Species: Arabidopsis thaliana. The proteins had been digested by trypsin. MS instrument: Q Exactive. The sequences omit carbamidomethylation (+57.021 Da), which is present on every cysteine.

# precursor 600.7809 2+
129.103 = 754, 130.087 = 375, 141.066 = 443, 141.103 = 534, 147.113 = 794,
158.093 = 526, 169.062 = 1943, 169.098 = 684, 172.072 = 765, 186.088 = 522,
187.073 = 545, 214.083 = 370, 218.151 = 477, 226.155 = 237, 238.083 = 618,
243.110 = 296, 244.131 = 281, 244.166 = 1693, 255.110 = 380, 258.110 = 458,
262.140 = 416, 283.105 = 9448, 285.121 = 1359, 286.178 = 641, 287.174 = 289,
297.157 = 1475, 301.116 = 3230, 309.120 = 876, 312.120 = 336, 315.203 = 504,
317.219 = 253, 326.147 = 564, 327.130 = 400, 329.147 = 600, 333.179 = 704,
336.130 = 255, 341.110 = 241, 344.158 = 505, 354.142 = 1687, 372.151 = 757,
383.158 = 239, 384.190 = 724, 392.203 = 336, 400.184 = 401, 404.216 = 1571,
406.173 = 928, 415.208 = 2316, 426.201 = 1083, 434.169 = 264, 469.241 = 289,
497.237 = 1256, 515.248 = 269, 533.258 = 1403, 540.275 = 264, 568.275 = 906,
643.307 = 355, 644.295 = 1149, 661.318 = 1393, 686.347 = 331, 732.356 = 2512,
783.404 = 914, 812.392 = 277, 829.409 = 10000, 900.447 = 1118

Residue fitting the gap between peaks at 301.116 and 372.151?
The spacing comes out at 71.035. That corresponds to alanine (A), residue mass 71.037.

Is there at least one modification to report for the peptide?
Yes, the peptide carries formylation on S11.

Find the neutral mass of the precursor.
The m/z less the proton mass (1.00728), all multiplied by 2, is 1199.547 Da.

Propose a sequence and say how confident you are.
EGNAPAQEAAS(fo)K
Chance of being right: 90%

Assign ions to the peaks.
y1 (147.113) | y2 (262.140) | y3 (333.179) | y4 (404.216) | y5 (533.258) | y6 (661.318) | y7 (732.356) | y8 (829.409) | y8^2+ (415.208) | y9 (900.447) | b2 (187.073) | b3 (301.116) | b4 (372.151) | y1-H2O (129.103) | y1-NH3 (130.087) | y2-H2O (244.131) | y5-H2O (515.248) | y6-H2O (643.307) | y6-NH3 (644.295) | b2-H2O (169.062) | b3-H2O (283.105) | b4-H2O (354.142) | a4 (344.158) | AP-CO internal (141.103) | NA-CO internal (158.093) | AP internal (169.098) | GN internal (172.072) | NA internal (186.088) | GNA internal (243.110) | QE internal (258.110) | PAQ internal (297.157) | AQE internal (329.147) | AQEA internal (400.184) | PAQE internal (426.201) | PAQEA internal (497.237) | PAQEAA internal (568.275)

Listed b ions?
b2, b3 and b4.

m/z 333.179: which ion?
m/z 333.179 is assigned as y3, that is, the last 3 residues (ASK), charge 1+.